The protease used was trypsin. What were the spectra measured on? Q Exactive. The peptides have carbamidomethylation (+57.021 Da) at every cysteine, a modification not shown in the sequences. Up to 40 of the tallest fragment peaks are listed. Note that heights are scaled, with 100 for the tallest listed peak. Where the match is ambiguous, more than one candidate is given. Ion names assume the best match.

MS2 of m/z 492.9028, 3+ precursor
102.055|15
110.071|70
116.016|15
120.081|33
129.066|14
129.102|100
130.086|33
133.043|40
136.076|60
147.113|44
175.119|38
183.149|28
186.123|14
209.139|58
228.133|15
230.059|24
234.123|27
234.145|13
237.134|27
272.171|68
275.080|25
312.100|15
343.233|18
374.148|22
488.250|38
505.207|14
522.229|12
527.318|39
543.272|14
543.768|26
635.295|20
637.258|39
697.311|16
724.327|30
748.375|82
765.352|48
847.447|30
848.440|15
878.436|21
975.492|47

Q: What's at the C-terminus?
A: The residue is lysine (K).

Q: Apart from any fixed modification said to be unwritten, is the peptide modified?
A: No, none to report.

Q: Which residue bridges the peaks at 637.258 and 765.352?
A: The gap comes to 128.094. The residue that fits is lysine (K), residue mass 128.095.

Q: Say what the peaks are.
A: 129.102 = y1-H2O, 130.086 = y1-NH3, 133.043 = a1, 147.113 = y1, 234.145 = y2, 275.080 = b2, 374.148 = b3, 488.250 = y8^2+, 505.207 = y4-NH3, 522.229 = y4, 543.272 = y9-H2O^2+, 543.768 = y9-NH3^2+, 637.258 = y5, 765.352 = y6, 878.436 = y7, 975.492 = y8

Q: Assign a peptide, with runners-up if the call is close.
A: {"CNVQPIKDQCSK": "99%"}

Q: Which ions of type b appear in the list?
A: b2 and b3.

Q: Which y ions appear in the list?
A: y1, y2, y4, y5, y6, y7 and y8.

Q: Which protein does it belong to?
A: Vitellogenin (MEDL_8662, A0A8S3QDI8), residues 2433 to 2444.

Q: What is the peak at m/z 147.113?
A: Identity of m/z 147.113: y1 - the last residue (K), charge 1+.